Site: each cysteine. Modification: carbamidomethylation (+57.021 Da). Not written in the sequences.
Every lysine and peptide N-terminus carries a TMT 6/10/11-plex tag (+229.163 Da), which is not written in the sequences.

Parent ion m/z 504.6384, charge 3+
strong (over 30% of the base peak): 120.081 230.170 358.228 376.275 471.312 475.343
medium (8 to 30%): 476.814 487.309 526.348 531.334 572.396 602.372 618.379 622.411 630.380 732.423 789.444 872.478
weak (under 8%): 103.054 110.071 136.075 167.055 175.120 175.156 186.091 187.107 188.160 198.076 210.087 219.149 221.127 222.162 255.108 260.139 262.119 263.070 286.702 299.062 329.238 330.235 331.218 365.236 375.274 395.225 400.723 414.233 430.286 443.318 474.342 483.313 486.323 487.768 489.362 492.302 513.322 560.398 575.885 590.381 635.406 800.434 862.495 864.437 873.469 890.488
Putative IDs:
#1 QIFNGTFVK - 0.99
Theoretical neutral mass: 1510.8913 Da
Bonds covered: 8 of 8
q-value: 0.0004
Taxon: Gallus gallus
Neutral mass: 1510.893 Da
Stretches of unproven order: none
Ions assigned: 120.081: immonium F; 230.170: whole tag; 262.119: internal FN; 330.235: a1; 358.228: b1; 376.275: y1; 443.318: a2; 471.312: b2; 475.343: y2; 590.381: a3; 618.379: b3; 622.411: y3; 732.423: b4; 789.444: b5; 862.495: a6; 872.478: b6-H2O; 873.469: b6-NH3; 890.488: b6

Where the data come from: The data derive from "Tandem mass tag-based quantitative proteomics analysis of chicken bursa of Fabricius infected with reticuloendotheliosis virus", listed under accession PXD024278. The sample analysed here came from Gallus gallus. Experimental condition: strain: specific-pathogen-free chicken; material: bursa of Fabricius; fraction: 5. Proteins were subjected to digestion with trypsin. The fragmentation method was HCD, and the measurements were made on Q Exactive Plus.